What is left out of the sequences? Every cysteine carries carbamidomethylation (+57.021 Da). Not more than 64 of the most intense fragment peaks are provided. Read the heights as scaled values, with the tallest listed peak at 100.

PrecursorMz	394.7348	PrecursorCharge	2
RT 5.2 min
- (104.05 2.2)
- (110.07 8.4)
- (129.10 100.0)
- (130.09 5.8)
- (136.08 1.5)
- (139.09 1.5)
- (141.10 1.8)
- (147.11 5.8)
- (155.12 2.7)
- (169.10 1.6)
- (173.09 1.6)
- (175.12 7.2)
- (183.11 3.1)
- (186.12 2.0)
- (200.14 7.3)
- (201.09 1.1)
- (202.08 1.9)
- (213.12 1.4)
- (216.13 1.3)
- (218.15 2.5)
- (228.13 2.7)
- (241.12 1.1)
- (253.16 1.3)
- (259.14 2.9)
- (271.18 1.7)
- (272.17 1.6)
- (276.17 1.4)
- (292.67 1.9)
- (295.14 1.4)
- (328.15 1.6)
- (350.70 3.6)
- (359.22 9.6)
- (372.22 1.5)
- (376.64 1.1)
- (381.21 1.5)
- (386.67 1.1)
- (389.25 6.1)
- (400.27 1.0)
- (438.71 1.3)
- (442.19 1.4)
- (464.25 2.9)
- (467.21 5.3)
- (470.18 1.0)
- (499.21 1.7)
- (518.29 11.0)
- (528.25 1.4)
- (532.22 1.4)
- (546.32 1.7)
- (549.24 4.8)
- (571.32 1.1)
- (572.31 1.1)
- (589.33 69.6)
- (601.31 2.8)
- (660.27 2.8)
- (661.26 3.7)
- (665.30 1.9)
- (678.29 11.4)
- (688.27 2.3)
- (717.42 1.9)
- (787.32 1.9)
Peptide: AKAEITR (99%)
Modifications: none
Formula: C33H61N11O11
Precursor error: -0.2 ppm
Explained intensity: 39%
Protein's organism: Homo sapiens
Measured neutral mass: 787.455 Da
Order not fixed by the main ion series: none
Annotated peaks:
- (104.05 2.2) = n/a
- (110.07 8.4) = n/a
- (129.10 100.0) = n/a
- (130.09 5.8) = n/a
- (136.08 1.5) = n/a
- (139.09 1.5) = n/a
- (141.10 1.8) = n/a
- (147.11 5.8) = n/a
- (155.12 2.7) = n/a
- (169.10 1.6) = n/a
- (173.09 1.6) = n/a
- (175.12 7.2) = y1+
- (183.11 3.1) = b2-NH3+
- (186.12 2.0) = n/a
- (200.14 7.3) = b2+
- (201.09 1.1) = n/a
- (202.08 1.9) = n/a
- (213.12 1.4) = n/a
- (216.13 1.3) = n/a
- (218.15 2.5) = n/a
- (228.13 2.7) = n/a
- (241.12 1.1) = n/a
- (253.16 1.3) = b3-H2O+
- (259.14 2.9) = y2-NH3+
- (271.18 1.7) = b3+
- (272.17 1.6) = n/a
- (276.17 1.4) = y2+
- (292.67 1.9) = n/a
- (295.14 1.4) = n/a
- (328.15 1.6) = n/a
- (350.70 3.6) = y6-NH3++
- (359.22 9.6) = y6++
- (372.22 1.5) = y3-NH3+
- (376.64 1.1) = n/a
- (381.21 1.5) = n/a
- (386.67 1.1) = n/a
- (389.25 6.1) = y3+
- (400.27 1.0) = n/a
- (438.71 1.3) = n/a
- (442.19 1.4) = n/a
- (464.25 2.9) = n/a
- (467.21 5.3) = n/a
- (470.18 1.0) = n/a
- (499.21 1.7) = n/a
- (518.29 11.0) = y4+
- (528.25 1.4) = n/a
- (532.22 1.4) = n/a
- (546.32 1.7) = n/a
- (549.24 4.8) = n/a
- (571.32 1.1) = y5-H2O+
- (572.31 1.1) = y5-NH3+
- (589.33 69.6) = y5+
- (601.31 2.8) = n/a
- (660.27 2.8) = n/a
- (661.26 3.7) = n/a
- (665.30 1.9) = n/a
- (678.29 11.4) = n/a
- (688.27 2.3) = n/a
- (717.42 1.9) = y6+
- (787.32 1.9) = n/a

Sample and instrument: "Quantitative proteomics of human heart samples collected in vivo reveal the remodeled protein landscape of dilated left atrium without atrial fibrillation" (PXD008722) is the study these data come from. Source organism: Homo sapiens. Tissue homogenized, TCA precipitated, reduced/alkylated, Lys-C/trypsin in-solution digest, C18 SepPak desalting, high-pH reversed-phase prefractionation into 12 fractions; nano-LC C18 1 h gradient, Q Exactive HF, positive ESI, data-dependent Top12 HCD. Experimental condition: material: right atrium biopsy; clinical group: mitral valve regurgitation; fraction: 8. Peptides were generated by digestion with trypsin. Ion dissociation was performed by HCD.